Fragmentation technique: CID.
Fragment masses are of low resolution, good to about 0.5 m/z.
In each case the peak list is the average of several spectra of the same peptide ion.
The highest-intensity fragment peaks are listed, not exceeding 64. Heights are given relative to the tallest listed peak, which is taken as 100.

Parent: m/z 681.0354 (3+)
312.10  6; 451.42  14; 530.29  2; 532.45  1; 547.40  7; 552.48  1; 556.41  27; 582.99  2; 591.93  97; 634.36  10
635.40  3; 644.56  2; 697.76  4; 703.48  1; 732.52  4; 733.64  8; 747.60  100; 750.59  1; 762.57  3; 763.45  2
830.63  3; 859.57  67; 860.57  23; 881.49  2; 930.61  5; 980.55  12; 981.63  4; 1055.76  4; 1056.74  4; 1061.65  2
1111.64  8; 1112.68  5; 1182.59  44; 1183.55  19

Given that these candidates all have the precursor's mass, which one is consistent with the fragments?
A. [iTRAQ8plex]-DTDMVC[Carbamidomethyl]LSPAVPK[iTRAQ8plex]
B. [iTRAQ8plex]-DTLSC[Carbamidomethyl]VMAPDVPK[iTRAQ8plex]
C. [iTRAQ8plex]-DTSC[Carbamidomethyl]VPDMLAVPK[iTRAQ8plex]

Choice B, [iTRAQ8plex]-DTLSC[Carbamidomethyl]VMAPDVPK[iTRAQ8plex]. Tally of matched b and y ions: 2 for A, 10 for B and 1 for C.

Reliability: confident, 99%
Peak annotations:
- 451.42: y1
- 762.57: y4
- 859.57: y5
- 930.61: y6
- 1061.65: y7
- 634.36: b3
- 881.49: b5
- 980.55: b6
- 1111.64: b7
- 556.41: b7++
- 1182.59: b8
- 591.93: b8++
- 747.60: b11++
- 703.48: b4-H2O
- 547.40: b7-H2O++
- 582.99: b8-H2O++
- 635.40: b3 M+1
- 860.57: y5 M+1
- 981.63: b6 M+1
- 1112.68: b7 M+1
- 1183.55: b8 M+1